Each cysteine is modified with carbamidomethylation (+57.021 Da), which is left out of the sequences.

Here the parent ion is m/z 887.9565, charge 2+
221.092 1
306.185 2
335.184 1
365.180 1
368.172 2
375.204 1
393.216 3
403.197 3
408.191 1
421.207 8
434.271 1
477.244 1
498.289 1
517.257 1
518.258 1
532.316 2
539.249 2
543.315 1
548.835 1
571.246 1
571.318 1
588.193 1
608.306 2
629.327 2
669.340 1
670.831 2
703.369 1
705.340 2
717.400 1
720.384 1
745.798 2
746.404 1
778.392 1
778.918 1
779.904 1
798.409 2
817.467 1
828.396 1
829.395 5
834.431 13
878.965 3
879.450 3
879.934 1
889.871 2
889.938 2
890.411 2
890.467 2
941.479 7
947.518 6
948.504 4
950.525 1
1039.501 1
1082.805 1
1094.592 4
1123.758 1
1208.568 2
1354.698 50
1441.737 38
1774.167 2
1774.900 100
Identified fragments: 221.092 -> b2; 306.185 -> a3; 375.204 -> internal-FIN; 393.216 -> a4; 403.197 -> b4-H2O; 408.191 -> internal-PYF; 421.207 -> b4; 518.258 -> b5; 532.316 -> y4; 629.327 -> y10²⁺; 669.340 -> y11-NH3²⁺; 703.369 -> y6-NH3; 720.384 -> y6; 828.396 -> b7; 834.431 -> y7; 878.965 -> p-H2O²⁺; 879.450 -> p-NH3²⁺; 941.479 -> b8; 947.518 -> y8; 1094.592 -> y9; 1354.698 -> y11; 1441.737 -> y12; 1774.900 -> p
Rank 1: GYISPYFINTSK[Lactyl]GQK
Probability: 0.60
Competing matches: GYISPYFINTSKGQK[Lactyl], 0.25
Protein match: 60 kDa heat shock protein, mitochondrial (Hspd1, P63038); Location: 222-236; Protein's organism: Mus musculus; Precursor neutral mass: 1773.898 Da

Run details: The biological material was derived from Mus musculus. Sample conditions: material: kidney. Proteolysis: trypsin. The instrument used was timsTOF Pro. Where isotope peaks gave a fragment's charge, it was converted to its singly charged m/z.